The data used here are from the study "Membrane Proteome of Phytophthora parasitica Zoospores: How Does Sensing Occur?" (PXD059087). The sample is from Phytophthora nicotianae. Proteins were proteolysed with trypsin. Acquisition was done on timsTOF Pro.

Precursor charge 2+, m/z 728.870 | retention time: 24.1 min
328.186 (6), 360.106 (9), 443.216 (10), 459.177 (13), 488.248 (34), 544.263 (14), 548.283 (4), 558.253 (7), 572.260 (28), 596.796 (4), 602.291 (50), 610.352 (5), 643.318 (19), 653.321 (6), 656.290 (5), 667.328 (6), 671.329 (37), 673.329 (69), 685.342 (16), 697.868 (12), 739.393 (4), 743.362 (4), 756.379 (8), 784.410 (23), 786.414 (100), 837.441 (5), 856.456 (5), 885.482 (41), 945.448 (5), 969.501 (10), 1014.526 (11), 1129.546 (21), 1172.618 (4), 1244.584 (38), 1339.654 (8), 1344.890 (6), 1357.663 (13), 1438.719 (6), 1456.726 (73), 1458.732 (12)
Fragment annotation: y4 at 488.248, y5 +N at 602.291, y6 +A at 673.329, y7 +L at 786.414, y8 +V at 885.482, y9 +E at 1014.526, y10 +D at 1129.546, y11 +D at 1244.584, y12 +L at 1357.663, b3 +VLD at 328.186, b4 +D at 443.216, b5 +E at 572.260, b6 +V at 671.329, b7 +L at 784.410, b9 +AN at 969.501, y12-H2O at 1339.654, b6-H2O at 653.321, b8-H2O at 837.441, a5 at 544.263, parent at 1456.726, internal-DDE at 360.106, internal-DDEV at 459.177
Suggested sequence: VLDDEVLANPESR
Assignment confidence: 0.99
Lower-ranked matches: -
Modified residues: none; Chemical formula: C61H101N17O24; Theoretical neutral mass: 1455.7205 Da; Intensity explained: 82%; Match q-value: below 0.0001; Measured neutral mass: 1455.725 Da